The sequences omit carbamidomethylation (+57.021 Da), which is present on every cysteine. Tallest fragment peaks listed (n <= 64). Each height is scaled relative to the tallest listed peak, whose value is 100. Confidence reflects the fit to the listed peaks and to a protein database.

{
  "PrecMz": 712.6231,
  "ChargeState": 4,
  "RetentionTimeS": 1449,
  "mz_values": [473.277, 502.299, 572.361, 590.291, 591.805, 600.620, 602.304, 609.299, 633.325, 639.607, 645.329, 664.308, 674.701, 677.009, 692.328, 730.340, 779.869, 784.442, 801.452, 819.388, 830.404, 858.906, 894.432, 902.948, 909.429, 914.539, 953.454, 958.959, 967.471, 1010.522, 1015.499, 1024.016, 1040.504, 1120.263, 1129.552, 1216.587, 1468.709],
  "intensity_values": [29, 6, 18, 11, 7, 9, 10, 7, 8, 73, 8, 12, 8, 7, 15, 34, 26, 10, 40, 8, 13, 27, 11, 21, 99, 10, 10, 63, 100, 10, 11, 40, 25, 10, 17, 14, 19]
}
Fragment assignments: 473.277: y4, 572.361: y5, 801.452: y7, 914.539: y8, 902.948: b15 2+, 602.304: b15 3+, 967.471: b16 2+, 1024.016: b17 2+, 1216.587: b21 2+, 784.442: y7-NH3, 894.432: b15-NH3 2+, 958.959: b16-NH3 2+, 1015.499: b17-NH3 2+, 1129.552: b19-H2O 2+
Assignment: QNHTYRPNRPLSPNEELQTVGQIR
Confidence in the match: probable
Modifications: none; Molecular formula: C121H195N41O39; Calculated monoisotopic mass: 2846.4536 Da; Precursor error: +3.4 ppm; Matched intensity: 47%; Neutral mass: 2846.463 Da; Order not fixed by the main ion series: Q1-E15, Q18-T19, Q22-R24

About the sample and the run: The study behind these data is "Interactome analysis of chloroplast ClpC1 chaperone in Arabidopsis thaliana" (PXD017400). The specimen is from Arabidopsis thaliana. The sample: material: rosette leaf, StrepTactin affinity eluate. Proteolytic enzyme: trypsin. Instrument: Q Exactive.